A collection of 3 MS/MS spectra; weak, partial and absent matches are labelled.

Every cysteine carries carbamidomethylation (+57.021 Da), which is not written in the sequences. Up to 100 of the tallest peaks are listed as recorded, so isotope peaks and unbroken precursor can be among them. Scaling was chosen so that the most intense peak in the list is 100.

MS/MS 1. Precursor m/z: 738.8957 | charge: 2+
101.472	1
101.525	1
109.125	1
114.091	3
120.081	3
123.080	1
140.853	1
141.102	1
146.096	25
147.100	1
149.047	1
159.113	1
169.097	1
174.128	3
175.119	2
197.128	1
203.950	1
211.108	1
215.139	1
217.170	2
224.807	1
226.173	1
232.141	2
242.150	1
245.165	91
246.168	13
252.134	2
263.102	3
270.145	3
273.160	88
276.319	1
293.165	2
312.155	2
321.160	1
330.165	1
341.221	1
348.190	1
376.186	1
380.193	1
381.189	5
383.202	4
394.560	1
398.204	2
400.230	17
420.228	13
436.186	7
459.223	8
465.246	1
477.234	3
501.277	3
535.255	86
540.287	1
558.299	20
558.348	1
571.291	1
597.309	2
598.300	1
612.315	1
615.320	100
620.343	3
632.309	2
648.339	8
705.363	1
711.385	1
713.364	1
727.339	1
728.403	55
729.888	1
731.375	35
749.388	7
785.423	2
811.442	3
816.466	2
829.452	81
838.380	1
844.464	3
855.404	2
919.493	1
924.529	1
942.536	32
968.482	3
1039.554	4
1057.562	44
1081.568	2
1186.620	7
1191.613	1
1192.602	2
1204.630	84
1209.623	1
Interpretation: [+26.0157]-VFFDLTIGGTPAGR [0.85]; something else [0.15]
Fragment annotation: 175.119 y1, 232.141 y2, 400.230 y4, 501.277 y5, 558.299 y6, 615.320 y7, 728.403 y8, 829.452 y9, 942.536 y10, 1057.562 y11, 1204.630 y12, 273.160 b2, 420.228 b3, 535.255 b4, 648.339 b5, 749.388 b6, 919.493 b8, 383.202 y4-NH3, 540.287 y6-H2O, 597.309 y7-H2O, 811.442 y9-H2O, 924.529 y10-H2O, 1039.554 y11-H2O, 1186.620 y12-H2O, 731.375 b6-H2O, 844.464 b7-H2O, 245.165 a2, 620.343 a5, 729.888 precursor-H2O++, 141.102 internal PA-CO, 169.097 internal PA, 197.128 internal LT-H2O, 215.139 internal LT, 252.134 internal TPA-H2O, 263.102 internal FD, 270.145 internal TPA, 312.155 internal DLT-H2O, 330.165 internal DLT, 376.186 internal FDL, 477.234 internal FDLT, 120.081 imm(F), 246.168 a2 isotope

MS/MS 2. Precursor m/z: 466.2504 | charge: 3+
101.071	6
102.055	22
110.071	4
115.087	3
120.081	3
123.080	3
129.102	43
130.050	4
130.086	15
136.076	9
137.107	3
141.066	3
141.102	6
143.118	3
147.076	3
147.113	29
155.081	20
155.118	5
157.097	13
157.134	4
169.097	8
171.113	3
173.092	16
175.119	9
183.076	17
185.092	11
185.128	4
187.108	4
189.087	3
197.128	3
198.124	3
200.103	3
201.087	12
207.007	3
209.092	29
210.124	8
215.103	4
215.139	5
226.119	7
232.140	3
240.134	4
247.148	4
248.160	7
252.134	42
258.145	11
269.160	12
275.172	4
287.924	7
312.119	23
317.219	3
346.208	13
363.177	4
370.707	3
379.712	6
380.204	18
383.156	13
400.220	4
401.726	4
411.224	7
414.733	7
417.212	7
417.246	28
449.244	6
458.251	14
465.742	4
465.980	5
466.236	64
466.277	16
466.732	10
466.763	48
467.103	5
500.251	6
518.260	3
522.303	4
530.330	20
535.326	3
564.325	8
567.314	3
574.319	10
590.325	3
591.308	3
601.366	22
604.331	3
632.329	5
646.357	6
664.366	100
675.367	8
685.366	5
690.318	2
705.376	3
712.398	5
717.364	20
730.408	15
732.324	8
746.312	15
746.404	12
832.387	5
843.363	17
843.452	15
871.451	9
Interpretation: KGGHLAVDGNNGQK isolated at M+2 [0.80]; something else [0.20]
Fragment annotation: 147.113 y1, 275.172 y2, 732.324 y7, 380.204 b4, 247.148 b5++, 564.325 b6, 129.102 y1-H2O, 130.086 y1-NH3, 258.145 y2-NH3, 169.097 b2-NH3, 226.119 b3-NH3, 363.177 b4-NH3, 101.071 imm(Q), 110.071 imm(H)

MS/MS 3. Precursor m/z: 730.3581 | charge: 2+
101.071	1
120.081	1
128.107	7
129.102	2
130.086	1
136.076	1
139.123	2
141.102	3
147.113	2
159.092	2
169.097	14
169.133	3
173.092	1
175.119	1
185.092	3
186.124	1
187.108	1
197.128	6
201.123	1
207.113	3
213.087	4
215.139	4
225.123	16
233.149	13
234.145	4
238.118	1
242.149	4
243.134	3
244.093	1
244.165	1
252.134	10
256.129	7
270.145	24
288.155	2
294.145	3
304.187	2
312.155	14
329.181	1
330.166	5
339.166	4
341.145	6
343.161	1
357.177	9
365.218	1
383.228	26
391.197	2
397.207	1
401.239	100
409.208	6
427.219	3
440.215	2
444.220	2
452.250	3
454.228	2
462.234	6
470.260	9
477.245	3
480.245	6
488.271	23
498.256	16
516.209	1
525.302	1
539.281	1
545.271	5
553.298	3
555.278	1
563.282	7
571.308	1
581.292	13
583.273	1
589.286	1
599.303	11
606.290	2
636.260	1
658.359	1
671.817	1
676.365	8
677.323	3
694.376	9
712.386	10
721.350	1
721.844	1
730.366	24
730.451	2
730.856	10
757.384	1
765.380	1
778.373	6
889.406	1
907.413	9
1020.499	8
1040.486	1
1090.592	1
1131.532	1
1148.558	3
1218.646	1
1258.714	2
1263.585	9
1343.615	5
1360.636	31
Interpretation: VPDQLQ[+0.9840]TAEGWSK [0.99]
Fragment annotation: 147.113 y1, 234.145 y2, 477.245 y4, 606.290 y5, 677.323 y6, 339.166 y6++, 778.373 y7, 907.413 y8, 1020.499 y9, 1148.558 y10, 1263.585 y11, 1360.636 y12, 197.128 b2, 312.155 b3, 440.215 b4, 553.298 b5, 1040.486 b10, 129.102 y1-H2O, 130.086 y1-NH3, 889.406 y8-H2O, 1131.532 y10-NH3, 1343.615 y12-NH3, 671.817 y12-H2O++, 294.145 b3-H2O, 765.380 b7-H2O, 169.133 a2, 525.302 a5, 721.350 precursor-H2O++, 341.145 internal PDQ, 357.177 internal DQL, 454.228 internal PDQL, 583.273 internal PDQLQ[+0.9840], 101.071 imm(Q), 159.092 imm(W)

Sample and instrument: Origin (species): Nicotiana benthamiana. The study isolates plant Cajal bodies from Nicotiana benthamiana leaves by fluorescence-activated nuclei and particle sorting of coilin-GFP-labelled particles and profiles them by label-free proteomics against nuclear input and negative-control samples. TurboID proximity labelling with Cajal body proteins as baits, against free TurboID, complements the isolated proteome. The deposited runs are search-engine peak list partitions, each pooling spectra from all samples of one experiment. Digestion: trypsin. Fragments with a clear isotope pattern were recalculated as singly charged ions.